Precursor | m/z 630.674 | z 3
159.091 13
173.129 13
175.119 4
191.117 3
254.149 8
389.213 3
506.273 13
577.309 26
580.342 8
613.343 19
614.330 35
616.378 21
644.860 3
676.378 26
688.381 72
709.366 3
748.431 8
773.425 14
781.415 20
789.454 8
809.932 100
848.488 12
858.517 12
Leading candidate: ASIGWSESTLNKGVLATR, probability 90%
Monoisotopic mass: 1889.0007 Da; Bonds covered: 8 of 17; Protein match: Outer membrane protein assembly factor BamA (bamA, Q88HI4); Order taken from the database: A1-I3, S8-L10, N11-K12, G13-T17
Interpreted peaks:
159.091	Imm-W
175.119	y1
254.149	b3-H2O
580.342	y11++
616.378	y6
644.860	y12++
688.381	y13++
781.415	y14++
809.932	y15++
858.517	y8

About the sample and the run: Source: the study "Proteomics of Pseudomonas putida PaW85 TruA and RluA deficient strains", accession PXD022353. Species sampled: Pseudomonas putida KT2440. Recorded for this sample: strain: PaW85 (KT2440 isogenic); material: whole cells; genotype: truA deletion; medium: M9 glucose + casamino acids; time: mid-log phase. The enzyme used for digestion was trypsin. The measurements were made on LTQ Orbitrap XL.